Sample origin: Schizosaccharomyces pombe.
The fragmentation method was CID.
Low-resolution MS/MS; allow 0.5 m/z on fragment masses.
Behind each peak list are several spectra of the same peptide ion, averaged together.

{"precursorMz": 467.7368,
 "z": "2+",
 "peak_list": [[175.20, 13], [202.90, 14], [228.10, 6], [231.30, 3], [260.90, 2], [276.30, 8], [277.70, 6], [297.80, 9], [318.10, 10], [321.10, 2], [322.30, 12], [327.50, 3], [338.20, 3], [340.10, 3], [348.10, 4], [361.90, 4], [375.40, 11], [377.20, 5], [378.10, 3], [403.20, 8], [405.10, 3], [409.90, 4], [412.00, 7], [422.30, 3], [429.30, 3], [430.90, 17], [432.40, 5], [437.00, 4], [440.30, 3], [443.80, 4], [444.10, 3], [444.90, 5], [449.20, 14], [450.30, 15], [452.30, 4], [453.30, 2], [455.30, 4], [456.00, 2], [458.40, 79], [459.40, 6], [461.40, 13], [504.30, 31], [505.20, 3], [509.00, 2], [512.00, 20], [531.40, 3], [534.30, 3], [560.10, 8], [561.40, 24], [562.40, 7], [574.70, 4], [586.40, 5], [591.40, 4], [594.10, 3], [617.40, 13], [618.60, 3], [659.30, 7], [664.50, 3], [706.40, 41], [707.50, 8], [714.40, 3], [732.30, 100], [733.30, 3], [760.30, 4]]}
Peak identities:
175.20,y(1)
202.90,b(2)
276.30,y(2)
318.10,b(3)
375.40,y(3)
403.20,a(4)
458.40,precursor-18^2
504.30,y(4)
505.20,y(4) iso1
560.10,b(5)
617.40,y(5)
618.60,y(5) iso1
659.30,b(6)
714.40,y(6)-18
732.30,y(6)
733.30,y(6) iso1
760.30,b(7)
Sequence: AMDIEVTR [99%]
PTMs: none
Intensity explained: 51%
Source protein: Uncharacterized glutaminase C222.08c (SPAC222.08c, Q9UTE4)
Protein positions: 124-131
Organism: Schizosaccharomyces pombe
Order not fixed by the main ion series: A1-M2